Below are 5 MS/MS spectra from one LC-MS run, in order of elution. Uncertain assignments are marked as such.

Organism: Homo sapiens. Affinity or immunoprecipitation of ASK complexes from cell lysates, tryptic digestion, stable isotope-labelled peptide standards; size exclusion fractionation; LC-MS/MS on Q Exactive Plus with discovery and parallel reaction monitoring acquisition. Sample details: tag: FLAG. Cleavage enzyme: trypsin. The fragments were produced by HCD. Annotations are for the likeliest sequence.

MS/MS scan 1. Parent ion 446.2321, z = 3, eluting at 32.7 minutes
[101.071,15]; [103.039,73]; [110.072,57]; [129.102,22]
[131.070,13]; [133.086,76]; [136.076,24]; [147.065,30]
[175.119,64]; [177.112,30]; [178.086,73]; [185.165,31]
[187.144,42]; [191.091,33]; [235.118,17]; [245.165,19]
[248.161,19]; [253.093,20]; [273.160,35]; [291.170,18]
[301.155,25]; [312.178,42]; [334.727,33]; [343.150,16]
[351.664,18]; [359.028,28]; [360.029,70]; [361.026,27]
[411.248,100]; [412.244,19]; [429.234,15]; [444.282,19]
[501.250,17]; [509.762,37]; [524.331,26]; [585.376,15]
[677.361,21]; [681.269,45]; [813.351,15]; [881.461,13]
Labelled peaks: 175.119 -> y1 +R | 312.178 -> y2 +H | 411.248 -> y3 +V | 524.331 -> y4 +I | 881.461 -> y7 +DNQ | 509.762 -> y8²⁺ +H | 343.150 -> b5²⁺ | 813.351 -> b6 +Q | 501.250 -> y8-NH3²⁺ | 301.155 -> b2-H2O | 178.086 -> a1 | 291.170 -> a2 | 253.093 -> int HD | 101.071 -> Imm-Q | 110.072 -> Imm-H | 136.076 -> Imm-Y
Peptide matches:
#1 [Acetyl]-YLHDNQIVHR, 99%
Matched intensity: 43% | Residues whose order the peaks leave open: Y1-L2, D4-N5

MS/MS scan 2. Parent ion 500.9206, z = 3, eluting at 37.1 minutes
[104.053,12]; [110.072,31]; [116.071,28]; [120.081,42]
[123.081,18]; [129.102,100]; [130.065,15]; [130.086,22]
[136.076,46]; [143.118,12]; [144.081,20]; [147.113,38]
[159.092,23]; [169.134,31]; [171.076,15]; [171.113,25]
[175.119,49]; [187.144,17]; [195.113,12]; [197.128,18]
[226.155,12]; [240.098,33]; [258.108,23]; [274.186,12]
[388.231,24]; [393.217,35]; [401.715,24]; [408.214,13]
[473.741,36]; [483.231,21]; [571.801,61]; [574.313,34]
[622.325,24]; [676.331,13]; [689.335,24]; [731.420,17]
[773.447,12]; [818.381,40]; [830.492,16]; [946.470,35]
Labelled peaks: 175.119 -> y1 +R | 274.186 -> y2 +V | 388.231 -> y3 +N | 574.313 -> y4 +W | 689.335 -> y5 +D | 818.381 -> y6 +E | 946.470 -> y7 +K | 473.741 -> y7²⁺ | 571.801 -> y9²⁺ +PV | 622.325 -> y10²⁺ +T | 258.108 -> b2 +[Acetyl]-TN | 240.098 -> b2-H2O | 116.071 -> a1 | 169.134 -> int PV-CO | 197.128 -> int PV | 159.092 -> Imm-W
Peptide matches:
#1 [Acetyl]-TNTPVKEDWNVR, 99%
Matched intensity: 46% | Residues whose order the peaks leave open: T1-N2, P4-V5

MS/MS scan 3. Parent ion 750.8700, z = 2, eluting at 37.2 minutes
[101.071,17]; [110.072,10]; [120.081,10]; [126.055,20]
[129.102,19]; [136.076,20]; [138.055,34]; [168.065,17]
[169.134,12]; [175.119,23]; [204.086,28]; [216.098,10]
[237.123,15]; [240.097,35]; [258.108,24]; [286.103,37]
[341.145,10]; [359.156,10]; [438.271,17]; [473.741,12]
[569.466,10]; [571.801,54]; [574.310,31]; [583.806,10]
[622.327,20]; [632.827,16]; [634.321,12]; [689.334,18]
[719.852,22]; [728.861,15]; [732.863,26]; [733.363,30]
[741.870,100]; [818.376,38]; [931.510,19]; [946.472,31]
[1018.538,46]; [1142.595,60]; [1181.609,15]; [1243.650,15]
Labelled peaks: 175.119 -> y1 +R | 574.310 -> y4 +WNV | 689.334 -> y5 +D | 818.376 -> y6 +E | 946.472 -> y7 +K | 473.741 -> y7²⁺ | 1142.595 -> y9 +PV | 571.801 -> y9²⁺ | 1243.650 -> y10 +T | 622.327 -> y10²⁺ | 258.108 -> b2 +[Acetyl]-TN | 359.156 -> b3 +T | 240.097 -> b2-H2O | 341.145 -> b3-H2O | 741.870 -> precursor-H2O²⁺ | 216.098 -> int NT
Peptide matches:
#1 [Acetyl]-TNTPVKEDWNVR, 90%
Matched intensity: 51% | Residues whose order the peaks leave open: T1-N2, P4-V5, W9-V11

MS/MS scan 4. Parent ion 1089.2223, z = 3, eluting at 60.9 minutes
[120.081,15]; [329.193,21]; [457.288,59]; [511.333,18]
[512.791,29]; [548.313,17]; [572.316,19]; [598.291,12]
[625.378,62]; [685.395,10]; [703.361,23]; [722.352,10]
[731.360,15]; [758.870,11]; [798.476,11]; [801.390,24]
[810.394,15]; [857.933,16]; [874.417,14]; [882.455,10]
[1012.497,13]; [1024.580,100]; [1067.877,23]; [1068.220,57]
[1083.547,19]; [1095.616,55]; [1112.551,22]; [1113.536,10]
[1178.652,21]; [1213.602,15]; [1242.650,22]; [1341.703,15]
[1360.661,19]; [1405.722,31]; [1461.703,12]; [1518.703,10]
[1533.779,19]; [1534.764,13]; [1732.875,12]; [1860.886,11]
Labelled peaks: 329.193 -> y3 +GPR | 457.288 -> y4 +K | 572.316 -> y5 +D | 685.395 -> y6 +I | 798.476 -> y7 +I | 1024.580 -> y9 +PE | 512.791 -> y9²⁺ | 1095.616 -> y10 +A | 548.313 -> y10²⁺ | 1242.650 -> y11 +M[Oxidation] | 1405.722 -> y12 +Y | 703.361 -> y12²⁺ | 1533.779 -> y13 +Q | 511.333 -> b5 | 625.378 -> b6 +N | 882.455 -> b8 +PC[Carbamidomethyl] | 1112.551 -> b10 +TE | 1213.602 -> b11 +T | 1360.661 -> b12 +F | 1461.703 -> b13 +T | 731.360 -> b13²⁺ | 810.394 -> b15²⁺ +GT | 1732.875 -> b16 +L | 1012.497 -> b18²⁺ +QY | 1178.652 -> y11-CH4SO | 758.870 -> y13-NH3²⁺ | 598.291 -> b11-H2O²⁺ | 722.352 -> b13-H2O²⁺ | 801.390 -> b15-H2O²⁺ | 857.933 -> b16-H2O²⁺ | 1067.877 -> precursor-CH4SO³⁺ | 1083.547 -> precursor-NH3³⁺ | 120.081 -> Imm-F | 1068.220 -> precursor-CH4SO³⁺ iso1
Peptide matches:
#1 RLAGINPC[Carbamidomethyl]TETFTGTLQYM[Oxidation]APEIIDKGPR, 99%
Matched intensity: 92% | Residues whose order the peaks leave open: R1-I5, P7-C8, T9-E10, G14-T15, P21-E22, G27-R29

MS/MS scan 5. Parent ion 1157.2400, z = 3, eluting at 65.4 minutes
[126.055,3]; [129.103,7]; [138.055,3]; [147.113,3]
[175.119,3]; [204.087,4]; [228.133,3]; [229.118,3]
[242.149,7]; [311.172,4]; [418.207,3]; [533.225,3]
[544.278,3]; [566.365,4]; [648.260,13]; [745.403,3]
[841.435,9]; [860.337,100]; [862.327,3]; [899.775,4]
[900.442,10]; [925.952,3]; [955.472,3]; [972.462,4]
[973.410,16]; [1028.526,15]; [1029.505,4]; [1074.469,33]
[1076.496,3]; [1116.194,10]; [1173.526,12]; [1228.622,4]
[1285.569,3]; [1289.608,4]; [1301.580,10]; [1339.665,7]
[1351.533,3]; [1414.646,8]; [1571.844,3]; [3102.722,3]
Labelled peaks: 175.119 -> y1 +R | 418.207 -> y3 +NE | 533.225 -> y4 +D | 648.260 -> y5 +D | 860.337 -> y7 +PD | 973.410 -> y8 +I | 1074.469 -> y9 +T | 1173.526 -> y10 +V | 1301.580 -> y11 +Q | 841.435 -> b8 | 955.472 -> b9 +N | 1228.622 -> b12 +TTA | 1028.526 -> b20²⁺ | 228.133 -> int LN | 229.118 -> int IN[Deamidated] | 242.149 -> int IQ | 311.172 -> int PNV
Peptide matches:
#1 KIN[Deamidated]SSPNVNTTASGVEDLNIIQVTIPDDDNER, 45%
#2 KINSSPN[Deamidated]VNTTASGVEDLNIIQVTIPDDDNER, 40%